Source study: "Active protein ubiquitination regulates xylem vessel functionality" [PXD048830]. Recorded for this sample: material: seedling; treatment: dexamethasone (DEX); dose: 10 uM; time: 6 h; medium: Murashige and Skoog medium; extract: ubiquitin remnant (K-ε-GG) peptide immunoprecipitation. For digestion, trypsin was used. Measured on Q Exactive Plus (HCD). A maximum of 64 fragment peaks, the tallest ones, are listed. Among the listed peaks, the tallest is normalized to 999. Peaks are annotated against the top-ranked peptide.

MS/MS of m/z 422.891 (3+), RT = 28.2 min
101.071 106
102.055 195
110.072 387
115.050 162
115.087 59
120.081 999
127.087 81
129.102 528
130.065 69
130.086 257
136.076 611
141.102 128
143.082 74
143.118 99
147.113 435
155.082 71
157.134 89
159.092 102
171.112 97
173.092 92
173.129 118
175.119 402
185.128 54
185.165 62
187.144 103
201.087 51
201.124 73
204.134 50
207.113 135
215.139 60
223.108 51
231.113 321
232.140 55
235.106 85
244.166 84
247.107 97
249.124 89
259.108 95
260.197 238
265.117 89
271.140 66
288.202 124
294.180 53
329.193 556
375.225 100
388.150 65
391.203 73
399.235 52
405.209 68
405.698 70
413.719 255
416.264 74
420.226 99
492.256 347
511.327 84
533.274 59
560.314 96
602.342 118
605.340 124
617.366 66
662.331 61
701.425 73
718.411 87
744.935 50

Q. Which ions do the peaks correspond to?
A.
120.081 → Imm-F
136.076 → Imm-Y
329.193 → y3
175.119 → y1
492.256 → y4
207.113 → a2
605.340 → y5
101.071 → Imm-Q
235.106 → b2
662.331 → b5
232.140 → y2

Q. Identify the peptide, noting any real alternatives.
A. {"FSGQK[GG]IYPGR": "99%"}

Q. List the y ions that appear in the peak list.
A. y1, y2, y3, y4 and y5.

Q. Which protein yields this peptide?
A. Large ribosomal subunit protein eL24z (RPL24A, Q42347), residues 10 to 19; the same sequence is also encoded elsewhere (other genes: 4).

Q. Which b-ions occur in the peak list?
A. b2 and b5.